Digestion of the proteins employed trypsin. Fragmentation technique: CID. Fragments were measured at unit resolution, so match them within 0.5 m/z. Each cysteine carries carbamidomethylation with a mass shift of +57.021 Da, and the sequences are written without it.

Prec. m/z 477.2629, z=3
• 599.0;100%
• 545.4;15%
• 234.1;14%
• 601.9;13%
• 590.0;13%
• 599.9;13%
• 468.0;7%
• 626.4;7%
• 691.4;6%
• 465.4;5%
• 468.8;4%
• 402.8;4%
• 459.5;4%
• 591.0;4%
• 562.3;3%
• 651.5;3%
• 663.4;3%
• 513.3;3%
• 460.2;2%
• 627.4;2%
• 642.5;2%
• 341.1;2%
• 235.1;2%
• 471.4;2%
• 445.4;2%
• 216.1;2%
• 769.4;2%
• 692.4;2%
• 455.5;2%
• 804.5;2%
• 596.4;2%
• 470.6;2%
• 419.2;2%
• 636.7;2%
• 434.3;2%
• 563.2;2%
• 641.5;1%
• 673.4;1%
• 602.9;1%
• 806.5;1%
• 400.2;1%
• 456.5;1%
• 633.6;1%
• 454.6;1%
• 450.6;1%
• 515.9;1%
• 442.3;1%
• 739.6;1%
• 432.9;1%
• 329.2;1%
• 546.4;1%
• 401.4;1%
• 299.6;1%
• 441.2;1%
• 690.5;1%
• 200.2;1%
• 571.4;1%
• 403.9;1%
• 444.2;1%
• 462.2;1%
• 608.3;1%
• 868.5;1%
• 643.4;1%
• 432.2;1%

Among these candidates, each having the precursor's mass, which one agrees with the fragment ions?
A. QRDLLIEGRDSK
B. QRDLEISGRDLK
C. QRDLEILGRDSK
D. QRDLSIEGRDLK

A. Matches (b and y ions) = 17 for A, 8 for B, 12 for C and 9 for D.

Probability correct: 99%
Identified fragments: 216.1 is y2-H2O, 234.1 is y2, 402.8 is y7^2, 459.5 is y8^2, 513.3 is b4, 562.3 is y5, 563.2 is y5+i, 590.0 is b10-H2O^2, 599.0 is b10^2, 626.4 is b5, 627.4 is b5+i, 651.5 is y11^2, 691.4 is y6, 692.4 is y6+i